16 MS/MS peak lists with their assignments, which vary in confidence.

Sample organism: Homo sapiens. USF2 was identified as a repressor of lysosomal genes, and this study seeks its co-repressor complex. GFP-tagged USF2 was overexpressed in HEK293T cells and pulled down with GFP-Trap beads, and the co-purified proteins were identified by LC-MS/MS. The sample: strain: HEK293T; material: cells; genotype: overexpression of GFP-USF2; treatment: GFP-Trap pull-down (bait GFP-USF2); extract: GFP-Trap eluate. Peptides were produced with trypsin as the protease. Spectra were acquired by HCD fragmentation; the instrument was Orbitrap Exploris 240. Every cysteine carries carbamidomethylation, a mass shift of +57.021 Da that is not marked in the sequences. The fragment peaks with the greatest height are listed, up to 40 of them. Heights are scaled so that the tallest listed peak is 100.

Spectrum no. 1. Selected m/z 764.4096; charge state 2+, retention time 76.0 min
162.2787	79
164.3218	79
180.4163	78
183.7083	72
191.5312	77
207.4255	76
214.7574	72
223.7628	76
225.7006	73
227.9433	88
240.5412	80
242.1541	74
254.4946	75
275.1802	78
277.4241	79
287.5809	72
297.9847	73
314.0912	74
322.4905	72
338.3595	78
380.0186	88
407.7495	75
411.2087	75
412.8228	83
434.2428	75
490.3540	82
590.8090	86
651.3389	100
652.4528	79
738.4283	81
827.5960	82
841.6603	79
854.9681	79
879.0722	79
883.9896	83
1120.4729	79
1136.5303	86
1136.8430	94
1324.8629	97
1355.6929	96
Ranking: unknown

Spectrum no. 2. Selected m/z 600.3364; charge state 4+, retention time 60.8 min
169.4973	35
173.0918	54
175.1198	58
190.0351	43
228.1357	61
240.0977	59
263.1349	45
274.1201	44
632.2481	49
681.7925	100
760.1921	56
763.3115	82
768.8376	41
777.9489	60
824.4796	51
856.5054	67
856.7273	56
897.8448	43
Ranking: no reliable match

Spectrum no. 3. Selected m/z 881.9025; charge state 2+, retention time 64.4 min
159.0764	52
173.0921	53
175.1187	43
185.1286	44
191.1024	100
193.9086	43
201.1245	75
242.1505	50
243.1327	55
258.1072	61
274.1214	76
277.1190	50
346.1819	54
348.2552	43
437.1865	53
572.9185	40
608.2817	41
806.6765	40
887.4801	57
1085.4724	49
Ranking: none found

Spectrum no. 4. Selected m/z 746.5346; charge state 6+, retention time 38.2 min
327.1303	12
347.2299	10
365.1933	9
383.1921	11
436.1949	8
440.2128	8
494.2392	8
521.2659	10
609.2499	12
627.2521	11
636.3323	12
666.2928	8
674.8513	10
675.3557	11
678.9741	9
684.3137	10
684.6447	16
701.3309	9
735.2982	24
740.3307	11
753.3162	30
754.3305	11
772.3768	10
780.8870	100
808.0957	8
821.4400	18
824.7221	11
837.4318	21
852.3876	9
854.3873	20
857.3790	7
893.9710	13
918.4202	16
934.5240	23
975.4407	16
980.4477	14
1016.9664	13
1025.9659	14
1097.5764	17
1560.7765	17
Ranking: no peptide assigned

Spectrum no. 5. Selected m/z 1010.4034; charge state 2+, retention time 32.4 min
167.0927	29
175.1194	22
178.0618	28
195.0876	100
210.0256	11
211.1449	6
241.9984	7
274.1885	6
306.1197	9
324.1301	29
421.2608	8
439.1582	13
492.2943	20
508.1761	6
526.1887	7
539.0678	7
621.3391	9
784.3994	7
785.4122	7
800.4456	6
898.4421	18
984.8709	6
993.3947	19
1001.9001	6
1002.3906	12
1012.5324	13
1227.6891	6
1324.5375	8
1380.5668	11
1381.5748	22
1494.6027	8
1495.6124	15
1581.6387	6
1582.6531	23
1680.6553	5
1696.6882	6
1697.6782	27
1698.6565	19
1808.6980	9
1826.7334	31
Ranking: no confident match

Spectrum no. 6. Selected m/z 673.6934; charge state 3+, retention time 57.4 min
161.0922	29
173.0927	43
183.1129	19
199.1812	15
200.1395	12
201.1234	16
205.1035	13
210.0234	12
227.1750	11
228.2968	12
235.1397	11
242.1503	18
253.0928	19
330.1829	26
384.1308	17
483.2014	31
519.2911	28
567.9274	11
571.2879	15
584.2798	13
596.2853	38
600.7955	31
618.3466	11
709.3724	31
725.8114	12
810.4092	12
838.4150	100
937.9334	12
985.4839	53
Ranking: none found

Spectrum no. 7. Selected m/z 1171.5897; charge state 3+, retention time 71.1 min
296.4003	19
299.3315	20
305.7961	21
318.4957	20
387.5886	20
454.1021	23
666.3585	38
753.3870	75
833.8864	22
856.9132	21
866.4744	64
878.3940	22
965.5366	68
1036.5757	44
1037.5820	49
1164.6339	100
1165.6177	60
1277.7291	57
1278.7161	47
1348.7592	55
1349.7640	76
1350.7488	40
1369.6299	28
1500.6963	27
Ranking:
1) EKMTQIM[+15.9949]FEAFNTPAM[+15.9949]YVAIQAVLSLYASGR [uncertain, 40%]
2) EKM[+15.9949]TQIMFEAFNTPAM[+15.9949]YVAIQAVLSLYASGR [outside chance, 35%]
3) EKM[+15.9949]TQIM[+15.9949]FEAFNTPAMYVAIQAVLSLYASGR [outside chance, 15%]
Localization is not certain.
Peak identities for the first candidate:
y6 666.3585
y7 753.3870
y8 866.4744
y9 965.5366
y10 1036.5757
y11 1164.6339
y12 1277.7291
y13 1348.7592
b7 878.3940
b14-H2O^2+ 833.8864
y10 M+1 1037.5820
y13 M+1 1349.7640

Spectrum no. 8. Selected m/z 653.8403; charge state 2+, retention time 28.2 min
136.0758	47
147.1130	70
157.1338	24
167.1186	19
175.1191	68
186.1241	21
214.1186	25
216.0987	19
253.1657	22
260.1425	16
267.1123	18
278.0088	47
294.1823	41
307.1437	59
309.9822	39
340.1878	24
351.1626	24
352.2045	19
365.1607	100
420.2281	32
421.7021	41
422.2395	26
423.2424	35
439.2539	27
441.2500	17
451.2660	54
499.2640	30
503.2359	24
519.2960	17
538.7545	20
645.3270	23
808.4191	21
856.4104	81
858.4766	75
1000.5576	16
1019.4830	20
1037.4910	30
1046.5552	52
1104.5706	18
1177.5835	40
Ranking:
1) IRNDELDYLR [secure, 99%]
Chemical formula: C56H91N17O19; Bonds covered: 6 of 9; Order not shown by the fragments: I1-R2, N3-D4, L6-D7
Peak identities:
y1 175.1191
y3 451.2660
y5^2+ 340.1878
y6 808.4191
y8 1037.4910
b4 499.2640
b7 856.4104
b8 1019.4830
b2-NH3 253.1657
parent-NH3^2+ 645.3270
imm(Y) 136.0758

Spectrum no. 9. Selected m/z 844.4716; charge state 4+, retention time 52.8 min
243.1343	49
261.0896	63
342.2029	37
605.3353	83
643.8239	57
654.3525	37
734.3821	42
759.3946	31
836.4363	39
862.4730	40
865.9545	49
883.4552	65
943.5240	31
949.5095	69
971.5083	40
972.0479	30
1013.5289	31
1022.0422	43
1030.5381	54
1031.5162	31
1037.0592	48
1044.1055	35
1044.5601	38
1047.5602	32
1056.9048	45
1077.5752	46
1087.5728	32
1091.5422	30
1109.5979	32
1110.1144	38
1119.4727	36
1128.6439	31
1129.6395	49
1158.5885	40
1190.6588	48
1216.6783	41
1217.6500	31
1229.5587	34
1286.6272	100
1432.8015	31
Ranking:
1) RPETVATQFKMSLLQLVEILQSKEPAYVR [probable, 90%]
Chemical formula: C152H252N40O44S; Bonds covered: 12 of 28; Order not shown by the fragments: R1-A6, T7-Q8, K10-L13, L14-Q15, L16-V17, E18-I19, P25-R29
Peak identities:
y5 605.3353
y6 734.3821
y7 862.4730
y8 949.5095
y9 1077.5752
y10 1190.6588
y12 1432.8015
y16^2+ 943.5240
b6 654.3525
b8 883.4552
b9 1030.5381
b15^2+ 865.9545
b17^2+ 972.0479
internal LVE 342.2029

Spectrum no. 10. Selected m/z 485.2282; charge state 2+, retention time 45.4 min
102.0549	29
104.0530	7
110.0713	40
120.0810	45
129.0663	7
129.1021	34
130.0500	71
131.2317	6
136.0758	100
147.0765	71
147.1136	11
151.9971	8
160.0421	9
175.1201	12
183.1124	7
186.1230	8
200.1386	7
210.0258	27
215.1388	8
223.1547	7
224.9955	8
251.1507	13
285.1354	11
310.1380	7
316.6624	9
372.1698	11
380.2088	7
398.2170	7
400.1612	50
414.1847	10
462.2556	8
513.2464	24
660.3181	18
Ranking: unknown

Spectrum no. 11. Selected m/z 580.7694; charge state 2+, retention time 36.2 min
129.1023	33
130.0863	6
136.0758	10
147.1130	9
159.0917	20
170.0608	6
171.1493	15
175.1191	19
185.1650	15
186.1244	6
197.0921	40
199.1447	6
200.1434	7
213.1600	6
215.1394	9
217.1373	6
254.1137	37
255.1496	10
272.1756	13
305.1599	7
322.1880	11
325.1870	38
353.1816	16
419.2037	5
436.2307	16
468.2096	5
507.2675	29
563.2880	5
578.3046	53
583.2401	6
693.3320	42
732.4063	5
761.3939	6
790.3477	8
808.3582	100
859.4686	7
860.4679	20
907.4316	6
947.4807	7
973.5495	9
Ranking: no reliable match

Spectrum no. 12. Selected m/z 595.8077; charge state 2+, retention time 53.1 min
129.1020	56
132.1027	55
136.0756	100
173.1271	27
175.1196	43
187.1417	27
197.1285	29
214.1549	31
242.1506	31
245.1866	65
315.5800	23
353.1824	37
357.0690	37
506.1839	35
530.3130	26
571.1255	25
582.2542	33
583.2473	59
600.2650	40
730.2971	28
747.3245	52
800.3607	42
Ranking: unknown

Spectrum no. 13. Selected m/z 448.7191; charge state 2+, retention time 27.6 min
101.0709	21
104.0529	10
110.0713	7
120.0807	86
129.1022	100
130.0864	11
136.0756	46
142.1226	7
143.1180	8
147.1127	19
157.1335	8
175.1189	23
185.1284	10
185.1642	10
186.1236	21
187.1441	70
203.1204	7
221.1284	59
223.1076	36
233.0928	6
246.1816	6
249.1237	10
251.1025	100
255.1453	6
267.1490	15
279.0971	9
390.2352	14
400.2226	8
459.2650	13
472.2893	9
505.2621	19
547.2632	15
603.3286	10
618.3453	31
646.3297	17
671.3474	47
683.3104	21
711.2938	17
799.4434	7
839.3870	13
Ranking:
1) SYVAWDR [uncertain, 55%]
2) none of these [uncertain, 45%]
Peak identities:
y1 175.1189
y4 547.2632
y5 646.3297
b2 251.1025
b2-H2O 233.0928
a2 223.1076
imm(Y) 136.0756

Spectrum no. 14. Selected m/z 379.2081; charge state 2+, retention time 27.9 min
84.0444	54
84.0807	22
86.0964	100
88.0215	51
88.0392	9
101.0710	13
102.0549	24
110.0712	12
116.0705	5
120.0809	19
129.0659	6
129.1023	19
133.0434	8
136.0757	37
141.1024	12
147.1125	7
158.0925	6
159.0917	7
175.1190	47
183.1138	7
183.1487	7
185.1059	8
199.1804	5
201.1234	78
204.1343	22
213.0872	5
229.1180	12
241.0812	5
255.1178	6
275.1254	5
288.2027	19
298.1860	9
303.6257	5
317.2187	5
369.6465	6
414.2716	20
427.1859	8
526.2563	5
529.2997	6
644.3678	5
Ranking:
1) DLDPIGK [probable, 85%]
2) none of these [outside chance, 15%]
Chemical formula: C33H56N8O12; Bonds covered: 5 of 6; Order not shown by the fragments: D1-L2
Peak identities:
y1 147.1125
y2 204.1343
y3 317.2187
y4 414.2716
y5 529.2997
b2 229.1180
y1-H2O 129.1023
a1 88.0392
a2 201.1234
imm(K-NH3) 84.0807
imm(L/I) 86.0964

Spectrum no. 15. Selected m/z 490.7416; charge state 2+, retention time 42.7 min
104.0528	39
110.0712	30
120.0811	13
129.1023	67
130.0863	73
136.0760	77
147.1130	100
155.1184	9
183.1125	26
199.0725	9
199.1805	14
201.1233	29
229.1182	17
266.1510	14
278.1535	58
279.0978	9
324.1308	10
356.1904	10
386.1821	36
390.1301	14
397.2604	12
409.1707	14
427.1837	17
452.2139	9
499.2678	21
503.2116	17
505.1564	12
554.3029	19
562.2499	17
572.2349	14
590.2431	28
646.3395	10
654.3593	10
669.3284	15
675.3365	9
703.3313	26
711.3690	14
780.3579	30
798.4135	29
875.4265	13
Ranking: no reliable match

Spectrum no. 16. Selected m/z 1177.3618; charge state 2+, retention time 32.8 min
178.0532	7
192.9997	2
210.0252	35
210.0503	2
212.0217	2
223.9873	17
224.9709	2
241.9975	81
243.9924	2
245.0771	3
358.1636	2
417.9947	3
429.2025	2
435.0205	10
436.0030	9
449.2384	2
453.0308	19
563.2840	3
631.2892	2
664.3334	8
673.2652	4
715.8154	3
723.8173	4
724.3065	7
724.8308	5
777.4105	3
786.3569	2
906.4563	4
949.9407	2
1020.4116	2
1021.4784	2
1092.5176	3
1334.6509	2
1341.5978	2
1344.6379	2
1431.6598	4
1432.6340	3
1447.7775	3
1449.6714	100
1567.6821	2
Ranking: unidentified